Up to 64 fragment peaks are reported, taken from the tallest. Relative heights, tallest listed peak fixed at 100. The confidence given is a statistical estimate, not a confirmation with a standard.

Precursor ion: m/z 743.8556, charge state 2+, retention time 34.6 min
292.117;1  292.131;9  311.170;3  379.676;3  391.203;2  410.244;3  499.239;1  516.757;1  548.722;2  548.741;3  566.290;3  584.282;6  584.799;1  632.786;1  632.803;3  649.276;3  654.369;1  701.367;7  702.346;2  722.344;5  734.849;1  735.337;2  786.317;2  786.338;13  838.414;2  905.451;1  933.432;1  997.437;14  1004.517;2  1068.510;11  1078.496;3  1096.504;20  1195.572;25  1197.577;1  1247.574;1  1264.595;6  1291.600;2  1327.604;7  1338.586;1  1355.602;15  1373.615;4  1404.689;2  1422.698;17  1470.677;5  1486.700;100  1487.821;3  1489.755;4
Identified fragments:
| m/z | ion |
|---|---|
| 292.131 | y2 +C[+57.0215]L |
| 391.203 | y3 +V |
| 701.367 | y6 +PNV |
| 838.414 | y7 +H |
| 649.276 | b5 |
| 786.338 | b6 +H |
| 997.437 | b8 +PN |
| 1096.504 | b9 +V |
| 1195.572 | b10 +V |
| 1355.602 | b11 +C[+57.0215] |
| 722.344 | b6-CH4SO |
| 933.432 | b8-CH4SO |
| 1078.496 | b9-H2O |
| 1291.600 | b11-CH4SO |
| 1338.586 | b11-NH3 |
| 1068.510 | a9 |
| 1327.604 | a11 |
| 734.849 | p-H2O++ |
| 735.337 | p-NH3++ |
| 1486.700 | p |
| 311.170 | int PNV |
Suggested sequence: MRVM[+15.9949]DHPNVVC[+57.0215]L
Confidence: good
Close rivals: M[+15.9949]RVMDHPNVVC[+57.0215]L, speculative
Mods: oxidation on M4 and carbamidomethylation on C11; Calculated mass: 1485.6891 Da; Precursor mass error: +5.1 ppm; Observed mass: 1485.697 Da; Residues whose order the peaks leave open: M1-D5, P7-N8

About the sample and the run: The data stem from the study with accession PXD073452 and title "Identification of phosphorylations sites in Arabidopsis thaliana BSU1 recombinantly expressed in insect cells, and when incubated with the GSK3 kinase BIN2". The biological source of the sample is Arabidopsis thaliana. Digestion was done with chymotrypsin.